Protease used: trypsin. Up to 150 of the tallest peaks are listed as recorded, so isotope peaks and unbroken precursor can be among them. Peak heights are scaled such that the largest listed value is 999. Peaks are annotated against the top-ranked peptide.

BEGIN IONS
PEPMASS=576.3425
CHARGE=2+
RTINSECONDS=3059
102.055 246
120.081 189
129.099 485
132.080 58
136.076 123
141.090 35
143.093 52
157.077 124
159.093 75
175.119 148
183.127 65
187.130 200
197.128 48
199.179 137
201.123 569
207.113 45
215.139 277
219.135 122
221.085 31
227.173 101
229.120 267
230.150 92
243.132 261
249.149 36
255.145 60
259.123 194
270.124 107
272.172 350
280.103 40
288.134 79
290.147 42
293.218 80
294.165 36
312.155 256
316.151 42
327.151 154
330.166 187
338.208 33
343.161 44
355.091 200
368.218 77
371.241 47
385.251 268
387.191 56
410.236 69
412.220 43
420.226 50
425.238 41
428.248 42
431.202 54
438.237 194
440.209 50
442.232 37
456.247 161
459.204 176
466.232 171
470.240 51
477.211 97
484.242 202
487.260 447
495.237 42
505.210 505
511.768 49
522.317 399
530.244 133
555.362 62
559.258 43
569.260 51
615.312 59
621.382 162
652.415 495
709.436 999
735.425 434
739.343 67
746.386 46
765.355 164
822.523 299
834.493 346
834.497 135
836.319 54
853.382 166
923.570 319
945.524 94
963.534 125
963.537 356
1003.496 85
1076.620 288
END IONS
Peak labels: 709.436 y7; 201.123 a2; 652.415 y6; 272.172 y2; 923.570 y9; 822.523 y8; 229.120 b2; 312.155 b3-H2O; 330.166 b3; 175.119 y1; 555.362 y5; 255.145 y2-NH3; 425.238 b4-H2O
Candidate sequences:
* DITLGPGILPR [99%]
Modifications: none; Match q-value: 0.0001; Observed mass: 1150.670 Da